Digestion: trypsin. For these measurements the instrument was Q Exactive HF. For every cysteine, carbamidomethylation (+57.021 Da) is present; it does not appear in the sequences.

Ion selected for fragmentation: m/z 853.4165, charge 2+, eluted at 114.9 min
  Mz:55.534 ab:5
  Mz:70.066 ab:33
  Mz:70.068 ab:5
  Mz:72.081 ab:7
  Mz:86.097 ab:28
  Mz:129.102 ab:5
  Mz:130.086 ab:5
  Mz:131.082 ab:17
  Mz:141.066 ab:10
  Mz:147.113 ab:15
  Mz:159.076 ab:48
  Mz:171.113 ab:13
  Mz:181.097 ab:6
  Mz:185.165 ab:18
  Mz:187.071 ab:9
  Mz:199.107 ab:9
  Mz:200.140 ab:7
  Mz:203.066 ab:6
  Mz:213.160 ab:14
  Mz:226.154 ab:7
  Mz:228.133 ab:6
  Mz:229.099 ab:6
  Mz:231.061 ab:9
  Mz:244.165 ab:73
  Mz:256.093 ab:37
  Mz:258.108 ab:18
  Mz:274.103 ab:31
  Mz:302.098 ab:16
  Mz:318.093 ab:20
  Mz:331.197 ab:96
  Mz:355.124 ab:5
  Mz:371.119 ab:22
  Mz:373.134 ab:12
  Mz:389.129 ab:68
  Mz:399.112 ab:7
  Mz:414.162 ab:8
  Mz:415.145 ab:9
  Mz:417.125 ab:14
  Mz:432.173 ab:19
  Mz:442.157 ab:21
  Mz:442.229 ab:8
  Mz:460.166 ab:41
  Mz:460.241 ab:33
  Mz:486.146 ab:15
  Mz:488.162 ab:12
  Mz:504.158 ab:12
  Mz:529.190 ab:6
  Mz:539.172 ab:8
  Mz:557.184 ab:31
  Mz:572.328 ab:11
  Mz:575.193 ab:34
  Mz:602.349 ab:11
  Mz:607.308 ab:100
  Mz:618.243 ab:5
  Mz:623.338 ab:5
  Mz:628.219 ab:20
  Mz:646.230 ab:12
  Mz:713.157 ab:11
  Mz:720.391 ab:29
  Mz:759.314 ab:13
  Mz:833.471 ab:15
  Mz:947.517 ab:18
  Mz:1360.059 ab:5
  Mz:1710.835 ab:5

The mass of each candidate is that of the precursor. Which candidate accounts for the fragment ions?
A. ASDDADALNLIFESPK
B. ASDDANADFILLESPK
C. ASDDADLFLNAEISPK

(A)

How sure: firm, 99%
Matched peaks:
607.308 → y5+
331.197 → y3+
244.165 → y2+
389.129 → b4+
159.076 → b2+
460.166 → b5+
256.093 → b3-H2O+
575.193 → b6+
70.066 → P immonium
460.241 → y4+
274.103 → b3+
557.184 → b6-H2O+
720.391 → y6+
86.097 → L/I immonium
371.119 → b4-H2O+
442.157 → b5-H2O+
628.219 → b7-H2O+
318.093 → int(SDD)
432.173 → a5+
258.108 → int(ADA)
947.517 → y8+
131.082 → a2+
302.098 → int(DDA)
147.113 → y1+
833.471 → y7+
417.125 → int(DDAD)
759.314 → b8+
373.134 → int(DADA)
646.230 → b7+
141.066 → b2-H2O+
187.071 → int(DA)
231.061 → int(DD)
442.229 → y4-H2O+
226.154 → y2-H2O+
200.140 → int(LN-CO)
203.066 → int(SD)
228.133 → int(LN)
129.102 → y1-H2O+
130.086 → y1-NH3+